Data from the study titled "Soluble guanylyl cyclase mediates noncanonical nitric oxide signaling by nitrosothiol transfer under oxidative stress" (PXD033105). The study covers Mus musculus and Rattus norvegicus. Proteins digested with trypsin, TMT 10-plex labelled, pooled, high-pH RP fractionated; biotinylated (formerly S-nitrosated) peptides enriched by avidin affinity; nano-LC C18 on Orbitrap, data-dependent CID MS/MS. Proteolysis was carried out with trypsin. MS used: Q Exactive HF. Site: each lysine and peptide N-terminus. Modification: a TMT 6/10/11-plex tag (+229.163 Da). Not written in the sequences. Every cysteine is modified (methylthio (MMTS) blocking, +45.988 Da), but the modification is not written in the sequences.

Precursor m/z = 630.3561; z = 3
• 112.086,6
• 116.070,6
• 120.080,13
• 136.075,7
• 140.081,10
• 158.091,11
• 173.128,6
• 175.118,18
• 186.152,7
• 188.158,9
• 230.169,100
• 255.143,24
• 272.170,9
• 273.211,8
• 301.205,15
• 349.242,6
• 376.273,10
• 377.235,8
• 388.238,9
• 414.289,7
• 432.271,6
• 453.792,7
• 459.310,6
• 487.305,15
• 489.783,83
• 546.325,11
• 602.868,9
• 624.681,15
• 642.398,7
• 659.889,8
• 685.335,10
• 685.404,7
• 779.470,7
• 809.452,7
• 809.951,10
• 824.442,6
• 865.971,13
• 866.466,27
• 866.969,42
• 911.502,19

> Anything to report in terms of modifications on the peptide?
No.

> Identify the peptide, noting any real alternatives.
FKEDLLNNGQPR
Probability correct: 0.99

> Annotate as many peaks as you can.
112.086 imm. R-NH3
120.080 imm. F
158.091 y1-NH3
175.118 y1
230.169 intact tag
255.143 y2-NH3
272.170 y2
349.242 a1
377.235 b1
432.271 b3^2+
459.310 internal-KE-CO
487.305 internal-KE
489.783 b4^2+
546.325 b5^2+
602.868 b6^2+
624.681 p-NH3^3+
659.889 b7^2+
685.335 y6
809.452 b10^2+
809.951 b10^2+ iso1
911.502 y8